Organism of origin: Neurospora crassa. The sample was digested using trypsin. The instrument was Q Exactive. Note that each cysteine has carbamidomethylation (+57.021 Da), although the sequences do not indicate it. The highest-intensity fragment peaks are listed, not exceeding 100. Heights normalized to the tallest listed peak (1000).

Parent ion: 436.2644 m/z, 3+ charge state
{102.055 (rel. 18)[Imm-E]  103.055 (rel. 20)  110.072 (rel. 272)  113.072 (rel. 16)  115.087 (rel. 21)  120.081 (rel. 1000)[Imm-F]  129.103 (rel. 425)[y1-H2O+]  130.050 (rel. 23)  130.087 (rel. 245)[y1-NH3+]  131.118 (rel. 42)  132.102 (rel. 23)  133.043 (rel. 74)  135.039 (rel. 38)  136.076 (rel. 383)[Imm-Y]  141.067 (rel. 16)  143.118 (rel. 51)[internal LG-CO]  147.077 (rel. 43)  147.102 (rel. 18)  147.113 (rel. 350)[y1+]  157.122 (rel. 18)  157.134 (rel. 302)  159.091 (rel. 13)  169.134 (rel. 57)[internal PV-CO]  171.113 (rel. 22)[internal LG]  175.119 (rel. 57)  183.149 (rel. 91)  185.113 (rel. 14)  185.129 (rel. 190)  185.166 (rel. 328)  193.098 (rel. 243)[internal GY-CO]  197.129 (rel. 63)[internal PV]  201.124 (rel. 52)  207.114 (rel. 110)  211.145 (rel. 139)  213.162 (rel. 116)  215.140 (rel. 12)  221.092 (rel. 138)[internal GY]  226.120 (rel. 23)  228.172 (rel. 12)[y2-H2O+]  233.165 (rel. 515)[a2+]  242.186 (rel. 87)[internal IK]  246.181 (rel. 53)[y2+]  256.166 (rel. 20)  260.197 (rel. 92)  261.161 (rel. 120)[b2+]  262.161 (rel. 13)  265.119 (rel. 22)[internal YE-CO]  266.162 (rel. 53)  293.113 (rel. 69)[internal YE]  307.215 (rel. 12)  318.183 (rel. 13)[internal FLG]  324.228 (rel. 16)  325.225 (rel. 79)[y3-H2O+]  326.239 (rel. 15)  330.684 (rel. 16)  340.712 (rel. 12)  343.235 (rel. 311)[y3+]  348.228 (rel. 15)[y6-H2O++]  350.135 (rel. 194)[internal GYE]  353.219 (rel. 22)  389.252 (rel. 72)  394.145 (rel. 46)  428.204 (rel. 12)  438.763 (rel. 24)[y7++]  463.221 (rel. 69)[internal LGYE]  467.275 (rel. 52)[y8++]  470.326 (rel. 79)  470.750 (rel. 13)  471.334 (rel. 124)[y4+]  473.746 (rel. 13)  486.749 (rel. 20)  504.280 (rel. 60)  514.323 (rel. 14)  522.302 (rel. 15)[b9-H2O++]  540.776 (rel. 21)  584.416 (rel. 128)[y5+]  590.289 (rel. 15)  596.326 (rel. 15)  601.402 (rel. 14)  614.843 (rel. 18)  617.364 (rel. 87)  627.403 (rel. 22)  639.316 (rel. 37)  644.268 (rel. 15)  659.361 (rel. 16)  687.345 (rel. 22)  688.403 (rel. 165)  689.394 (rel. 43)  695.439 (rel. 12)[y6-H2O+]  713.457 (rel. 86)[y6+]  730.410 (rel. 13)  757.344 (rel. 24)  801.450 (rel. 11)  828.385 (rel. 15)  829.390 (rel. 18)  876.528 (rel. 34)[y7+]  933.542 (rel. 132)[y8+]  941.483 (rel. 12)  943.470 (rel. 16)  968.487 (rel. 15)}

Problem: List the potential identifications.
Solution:
* LFLGYEIKPVK	confident, 99%

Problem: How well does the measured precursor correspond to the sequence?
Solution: Calculation gives m/z 436.2638, hence an error of +1.3 ppm.

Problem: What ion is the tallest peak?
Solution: The m/z 120.081 peak is Imm-F, meaning the immonium ion of phenylalanine.

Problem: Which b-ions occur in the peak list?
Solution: b2.

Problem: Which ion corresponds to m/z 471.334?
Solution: mz=471.334; ion=y4+; description=the last 4 residues (KPVK), charge 1+